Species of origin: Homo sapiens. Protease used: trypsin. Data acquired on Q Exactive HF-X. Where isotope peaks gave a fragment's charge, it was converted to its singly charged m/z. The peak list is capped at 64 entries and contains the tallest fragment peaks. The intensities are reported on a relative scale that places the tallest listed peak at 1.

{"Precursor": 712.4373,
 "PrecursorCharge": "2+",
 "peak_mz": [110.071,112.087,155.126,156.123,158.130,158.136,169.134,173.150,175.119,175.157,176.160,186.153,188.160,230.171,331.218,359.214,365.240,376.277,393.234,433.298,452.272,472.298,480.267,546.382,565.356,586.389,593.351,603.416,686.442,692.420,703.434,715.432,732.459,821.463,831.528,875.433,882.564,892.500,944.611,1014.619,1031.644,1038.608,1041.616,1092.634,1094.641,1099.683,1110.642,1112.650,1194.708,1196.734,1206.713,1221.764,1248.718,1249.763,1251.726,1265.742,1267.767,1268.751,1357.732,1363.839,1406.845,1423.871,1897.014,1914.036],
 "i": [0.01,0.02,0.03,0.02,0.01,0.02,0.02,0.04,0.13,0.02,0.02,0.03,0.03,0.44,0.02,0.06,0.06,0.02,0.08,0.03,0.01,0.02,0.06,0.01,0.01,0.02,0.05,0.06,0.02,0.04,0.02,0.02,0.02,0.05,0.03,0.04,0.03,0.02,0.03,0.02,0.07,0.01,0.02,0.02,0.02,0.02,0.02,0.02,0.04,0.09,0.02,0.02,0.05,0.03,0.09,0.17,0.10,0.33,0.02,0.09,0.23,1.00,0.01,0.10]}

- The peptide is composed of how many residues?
  The peptide has 8 residues.

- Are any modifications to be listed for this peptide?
  Yes, namely a TMT 6/10/11-plex tag on the N-terminus and a TMT 6/10/11-plex tag on K7.

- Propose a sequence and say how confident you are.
  [+229.1629]-YSLVEAK[+229.1629]R, probability 99%

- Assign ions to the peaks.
  175.119: y1
603.416: y3
732.459: y4
831.528: y5
944.611: y6
1031.644: y7
393.234: b1
480.267: b2
593.351: b3
692.420: b4
821.463: b5
892.500: b6
1249.763: b7
586.389: y3-17
715.432: y4-17
1014.619: y7-17
365.240: a1
452.272: a2
565.356: a3
1221.764: a7
703.434: p-18(2+)
1423.871: p
112.087: Imm-R-17
230.171: tag ion

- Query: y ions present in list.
  y1, y3, y4, y5, y6 and y7.

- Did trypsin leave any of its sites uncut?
  1 in total, after K7.

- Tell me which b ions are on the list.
  b1, b2, b3, b4, b5, b6 and b7.